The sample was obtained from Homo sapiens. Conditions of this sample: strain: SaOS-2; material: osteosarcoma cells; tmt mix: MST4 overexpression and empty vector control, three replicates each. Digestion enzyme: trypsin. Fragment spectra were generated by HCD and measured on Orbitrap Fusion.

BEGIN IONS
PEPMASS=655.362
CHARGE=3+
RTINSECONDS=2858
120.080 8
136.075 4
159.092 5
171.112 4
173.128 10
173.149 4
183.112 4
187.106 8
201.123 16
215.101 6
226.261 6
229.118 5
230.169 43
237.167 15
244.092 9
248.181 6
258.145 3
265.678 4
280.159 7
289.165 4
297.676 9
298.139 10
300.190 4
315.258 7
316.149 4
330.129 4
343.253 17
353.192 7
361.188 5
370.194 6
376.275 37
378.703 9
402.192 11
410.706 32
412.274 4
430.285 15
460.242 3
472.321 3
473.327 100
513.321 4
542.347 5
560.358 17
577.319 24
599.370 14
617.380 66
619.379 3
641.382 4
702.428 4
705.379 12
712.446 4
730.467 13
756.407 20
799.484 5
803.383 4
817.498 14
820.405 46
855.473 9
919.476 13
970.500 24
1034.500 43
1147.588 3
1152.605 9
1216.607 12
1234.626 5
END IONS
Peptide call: [TMT6plex]-ISM[Oxidation]QDVDLSLGSPK[TMT6plex] (confidence 99%)
Calculated monoisotopic mass: 1963.0702 Da; Share of listed intensity explained: 82%; Protein: Neuroblast differentiation-associated protein AHNAK (AHNAK, Q09666)
Assignments: int(LG) at 171.11, int(LS-CO) at 173.13, int(LS-H2O) at 183.11, int(DV-CO) at 187.11, int(LS) at 201.12, int(DV) at 215.10, int(DL) at 229.12, cleaved tag at 230.17, y2²⁺ at 237.17, int(QD) at 244.09, int(SLG) at 258.15, int(DLS-H2O) at 298.14, y4-H2O²⁺ at 300.19, a1 at 315.26, int(DLS) at 316.15, int(DVD) at 330.13, b1 at 343.25, y1 at 376.28, b2-H2O at 412.27, b2 at 430.29, y2 at 473.33, b3-CH4SO at 513.32, y3-H2O at 542.35, y3 at 560.36, b3 at 577.32, y4-H2O at 599.37, y4 at 617.38, b4-CH4SO at 641.38, b4 at 705.38, y5 at 730.47, b5-CH4SO at 756.41, y6-H2O at 799.48, b5-NH3 at 803.38, y6 at 817.50, b5 at 820.41, b6-CH4SO at 855.47, b6 at 919.48, b7-CH4SO at 970.50, b7 at 1034.50, b8 at 1147.59, b9-H2O at 1216.61, b9 at 1234.63